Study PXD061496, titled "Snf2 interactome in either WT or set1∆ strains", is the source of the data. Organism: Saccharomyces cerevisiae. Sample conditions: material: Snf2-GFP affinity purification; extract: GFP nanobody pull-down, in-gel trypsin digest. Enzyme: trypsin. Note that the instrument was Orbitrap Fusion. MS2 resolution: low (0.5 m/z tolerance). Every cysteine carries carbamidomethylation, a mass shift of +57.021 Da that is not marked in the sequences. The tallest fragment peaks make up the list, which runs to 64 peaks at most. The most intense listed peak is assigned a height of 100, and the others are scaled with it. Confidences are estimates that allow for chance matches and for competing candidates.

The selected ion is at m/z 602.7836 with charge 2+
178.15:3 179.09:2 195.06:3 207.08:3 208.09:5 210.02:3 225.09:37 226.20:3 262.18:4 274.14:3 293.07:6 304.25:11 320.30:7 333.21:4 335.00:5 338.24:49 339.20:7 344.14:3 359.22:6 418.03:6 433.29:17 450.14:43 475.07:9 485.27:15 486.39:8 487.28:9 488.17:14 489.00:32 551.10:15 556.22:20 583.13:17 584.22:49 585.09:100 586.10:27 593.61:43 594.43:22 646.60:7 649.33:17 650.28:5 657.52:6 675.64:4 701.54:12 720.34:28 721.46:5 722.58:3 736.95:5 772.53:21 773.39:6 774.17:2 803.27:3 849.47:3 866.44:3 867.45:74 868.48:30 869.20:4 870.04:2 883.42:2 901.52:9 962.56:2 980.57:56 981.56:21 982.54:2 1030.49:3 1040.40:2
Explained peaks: b2-H2O (207.08), b2 (225.09), y2 (304.25), b3-H2O (320.30), b3 (338.24), y3 (433.29), b4 (485.27), b5 (556.22), prec-H2O++ (593.61), y5 (649.33), y5 isotope (650.28), b6 (657.52), y6 (720.34), y6 isotope (721.46), b7 (772.53), b7 isotope (773.39), y7-H2O (849.47), y7 (867.45), y7 isotope (868.48), b8-H2O (883.42), b8 (901.52), y8-H2O (962.56), y8 (980.57), y8 isotope (981.56), b9 (1030.49)
Top candidate: SHIFATN(deam)EER
Chance of being right: 99%
Error: +0.5 ppm
Intensity explained: 52%
Bond coverage: 8 of 9
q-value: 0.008
Source protein: SWI/SNF complex subunit SWI3 (SWI3, P32591)
Neutral mass: 1203.553 Da
Order taken from the database: S1-H2